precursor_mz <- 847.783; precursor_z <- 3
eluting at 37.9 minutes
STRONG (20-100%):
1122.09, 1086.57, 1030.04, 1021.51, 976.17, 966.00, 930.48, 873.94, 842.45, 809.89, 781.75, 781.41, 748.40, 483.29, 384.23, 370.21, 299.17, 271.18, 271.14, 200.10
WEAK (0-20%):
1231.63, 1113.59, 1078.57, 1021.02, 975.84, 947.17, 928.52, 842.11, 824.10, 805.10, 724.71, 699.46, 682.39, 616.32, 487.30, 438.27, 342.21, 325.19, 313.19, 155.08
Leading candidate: AGAVALQALKGSQDSSENDLVRSPK
Certainty: 99%
Mods: none
Elemental formula: C106H181N33O39
Calculated mass: 2540.3194 Da
Matched intensity: 78%
Protein: Villin-like protein (VILL, O15195)
Protein positions: 751-775
Species: Homo sapiens
Measured neutral mass: 2540.327 Da
Fragment annotation:
y21^2+ 1122.09
y18^2+ 966.00
y19^2+ 1030.04
y20^2+ 1086.57
b3 200.10
y15^2+ 809.89
y19-NH3^2+ 1021.51
a4 271.18
b5 370.21
b4 299.17
y16^2+ 873.94
y17^2+ 930.48
b6 483.29
p-NH3^3+ isotope 842.45
int ALQA 384.23
y3-H2O 313.19
y11^2+ 616.32
y6 699.46
y11 1231.63
a5 342.21
y23^3+ 805.10
p-NH3^3+ 842.11
b8 682.39
y8 928.52
y19-H2O^2+ 1021.02
y4 487.30
y24^3+ 824.10

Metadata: In terms of species, the sample is from Homo sapiens. Digest: trypsin. Fragmentation method: HCD.